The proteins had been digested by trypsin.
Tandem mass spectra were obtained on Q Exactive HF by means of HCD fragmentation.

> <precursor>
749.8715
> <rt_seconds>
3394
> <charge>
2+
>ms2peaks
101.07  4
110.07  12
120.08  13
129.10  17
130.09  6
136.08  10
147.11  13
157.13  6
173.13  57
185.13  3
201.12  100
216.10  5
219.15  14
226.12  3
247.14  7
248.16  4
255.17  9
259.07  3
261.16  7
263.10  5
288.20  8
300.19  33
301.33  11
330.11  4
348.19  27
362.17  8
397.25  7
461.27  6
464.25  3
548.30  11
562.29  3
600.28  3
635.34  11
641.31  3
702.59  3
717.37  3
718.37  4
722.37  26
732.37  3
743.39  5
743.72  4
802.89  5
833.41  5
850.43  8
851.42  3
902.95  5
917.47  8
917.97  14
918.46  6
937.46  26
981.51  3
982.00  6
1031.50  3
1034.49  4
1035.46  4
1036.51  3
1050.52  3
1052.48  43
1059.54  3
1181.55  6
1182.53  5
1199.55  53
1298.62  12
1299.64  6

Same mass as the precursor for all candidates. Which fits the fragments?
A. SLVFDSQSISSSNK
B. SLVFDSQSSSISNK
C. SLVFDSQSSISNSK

Choice B (SLVFDSQSSSISNK). How many b and y ions does each candidate match? 14 for A, 16 for B and 14 for C.

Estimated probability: 99%
Fragment ions:
y1+ +K: 147.11
y2+ +N: 261.16
y3+ +S: 348.19
y4+ +I: 461.27
y5+ +S: 548.30
y6+ +S: 635.34
y7+ +S: 722.37
y8+ +Q: 850.43
y9+ +S: 937.46
y10+ +D: 1052.48
y11+ +F: 1199.55
y11++: 600.28
y12+ +V: 1298.62
b2+ +SL: 201.12
b3+ +V: 300.19
b5+ +FD: 562.29
y1-H2O+: 129.10
y1-NH3+: 130.09
y8-NH3+: 833.41
y10-NH3+: 1035.46
y11-H2O+: 1181.55
y11-NH3+: 1182.53
a2+: 173.13
internal-SQ: 216.10
internal-VF-CO: 219.15
internal-VF: 247.14
internal-FD: 263.10
internal-VFD: 362.17
imm(Q): 101.07
imm(F): 120.08